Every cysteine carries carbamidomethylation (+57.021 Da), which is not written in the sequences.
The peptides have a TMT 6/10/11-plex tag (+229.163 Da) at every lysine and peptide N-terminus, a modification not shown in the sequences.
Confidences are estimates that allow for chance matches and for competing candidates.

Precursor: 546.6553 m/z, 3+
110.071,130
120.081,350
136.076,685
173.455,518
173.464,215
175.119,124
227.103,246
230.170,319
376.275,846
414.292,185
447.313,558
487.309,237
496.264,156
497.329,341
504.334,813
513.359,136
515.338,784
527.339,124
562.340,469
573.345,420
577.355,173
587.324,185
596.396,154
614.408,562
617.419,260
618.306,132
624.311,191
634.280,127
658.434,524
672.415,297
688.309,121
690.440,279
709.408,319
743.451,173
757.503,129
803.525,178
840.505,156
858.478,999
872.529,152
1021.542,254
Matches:
1. TELVADYLQK | firm, 99%
Formula: C69[13C]8H126N14[15N]2O22
Error: -0.1 ppm
Matched intensity: 41%
Cleavages seen: 7 of 9
Observed mass: 1636.944 Da
Stretches of unproven order: T1-L3
Peak identities:
- 858.478: b6
- 376.275: y1
- 504.334: y2
- 136.076: imm Y
- 573.345: b3
- 230.170: cleaved tag
- 672.415: b4
- 617.419: y3
- 1021.542: b7
- 487.309: y2-NH3
- 743.451: b5

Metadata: Taxon: Homo sapiens. The peptides come from proteins digested with trypsin. Spectra were acquired by HCD fragmentation; the instrument was Orbitrap Fusion.